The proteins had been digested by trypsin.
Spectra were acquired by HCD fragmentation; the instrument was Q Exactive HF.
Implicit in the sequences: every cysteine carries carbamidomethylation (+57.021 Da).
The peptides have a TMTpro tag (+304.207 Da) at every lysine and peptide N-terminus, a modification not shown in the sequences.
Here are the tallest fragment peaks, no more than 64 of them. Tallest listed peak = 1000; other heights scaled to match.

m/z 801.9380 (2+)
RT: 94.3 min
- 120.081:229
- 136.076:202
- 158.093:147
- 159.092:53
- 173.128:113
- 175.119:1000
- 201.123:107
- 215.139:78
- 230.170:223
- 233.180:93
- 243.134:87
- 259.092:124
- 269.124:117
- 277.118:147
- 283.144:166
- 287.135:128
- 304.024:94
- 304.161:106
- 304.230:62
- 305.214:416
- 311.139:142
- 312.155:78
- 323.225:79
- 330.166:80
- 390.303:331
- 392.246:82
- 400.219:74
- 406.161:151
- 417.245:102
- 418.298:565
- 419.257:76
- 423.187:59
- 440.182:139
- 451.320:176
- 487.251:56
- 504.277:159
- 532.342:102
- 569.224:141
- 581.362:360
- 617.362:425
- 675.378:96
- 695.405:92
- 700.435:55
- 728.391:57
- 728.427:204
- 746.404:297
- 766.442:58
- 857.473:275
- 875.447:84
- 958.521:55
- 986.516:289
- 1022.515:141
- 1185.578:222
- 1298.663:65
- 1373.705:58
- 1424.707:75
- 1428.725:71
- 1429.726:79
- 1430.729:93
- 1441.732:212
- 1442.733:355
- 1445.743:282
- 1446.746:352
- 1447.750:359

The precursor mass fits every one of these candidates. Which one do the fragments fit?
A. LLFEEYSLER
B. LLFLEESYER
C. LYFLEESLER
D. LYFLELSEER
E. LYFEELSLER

Choice E, LYFEELSLER.

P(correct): 0.99
Peak assignments:
120.081,immonium F
136.076,immonium Y
158.093,y1-NH3
173.128,int. LS-CO
175.119,y1
201.123,int. LS
215.139,int. EL-CO
243.134,int. EL
259.092,int. EE
277.118,int. FE
283.144,int. YF-CO
287.135,y2-NH3
304.161,y2
305.214,whole tag
311.139,int. YF
312.155,int. ELS-H2O
330.166,int. ELS
390.303,a1
400.219,y3-NH3
406.161,int. FEE
417.245,y3
418.298,b1
440.182,int. YFE
487.251,y4-NH3
504.277,y4
569.224,int. YFEE
581.362,b2
617.362,y5
700.435,a3
728.391,y6-H2O
728.427,b3
746.404,y6
857.473,b4
875.447,y7
958.521,a5
986.516,b5
1022.515,y8
1185.578,y9